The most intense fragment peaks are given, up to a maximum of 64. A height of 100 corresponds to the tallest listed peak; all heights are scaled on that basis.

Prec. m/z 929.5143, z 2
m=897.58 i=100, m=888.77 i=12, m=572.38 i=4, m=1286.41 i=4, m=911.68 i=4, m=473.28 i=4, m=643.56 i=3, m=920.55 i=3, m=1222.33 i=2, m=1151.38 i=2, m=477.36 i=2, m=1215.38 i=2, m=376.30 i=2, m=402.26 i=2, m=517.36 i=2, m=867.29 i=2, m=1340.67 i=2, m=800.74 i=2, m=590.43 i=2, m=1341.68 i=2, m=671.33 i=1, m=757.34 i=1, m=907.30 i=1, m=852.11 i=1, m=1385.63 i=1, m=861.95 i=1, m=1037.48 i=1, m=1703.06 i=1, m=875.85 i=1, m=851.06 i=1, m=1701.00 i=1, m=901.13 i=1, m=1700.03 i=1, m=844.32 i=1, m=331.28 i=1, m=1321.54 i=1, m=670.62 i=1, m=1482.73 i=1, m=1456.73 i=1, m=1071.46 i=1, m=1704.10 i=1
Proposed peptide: [+229.1629]-TAAVANSM[+15.9949]NYLTK[+229.1629]
Confidence in the match: 90%
Theoretical neutral mass: 1857.0072 Da | Bond coverage: 6 of 12 | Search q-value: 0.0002 | Taxon: Homo sapiens | Order not shown by the fragments: T1-A3, N6-Y10
Ions assigned: y1 at 376.30 | b3 at 473.28 | y2 at 477.36 | y3 at 590.43 | b5 at 643.56 | parent-18^2 at 920.55 | y8 at 1215.38 | y9 at 1286.41

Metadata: The biological source of the sample is Homo sapiens. Experimental condition: run type: fraction series; material: hiPSC-derived pancreatic endocrine cells and adult pancreatic islets (mixed in TMT pool); extract: basic pH reversed-phase peptide fraction. Enzymatic digestion was performed using trypsin. Note that the data were acquired on Orbitrap Fusion with CID fragmentation. The fragment scans are low resolution (about ±0.5 m/z).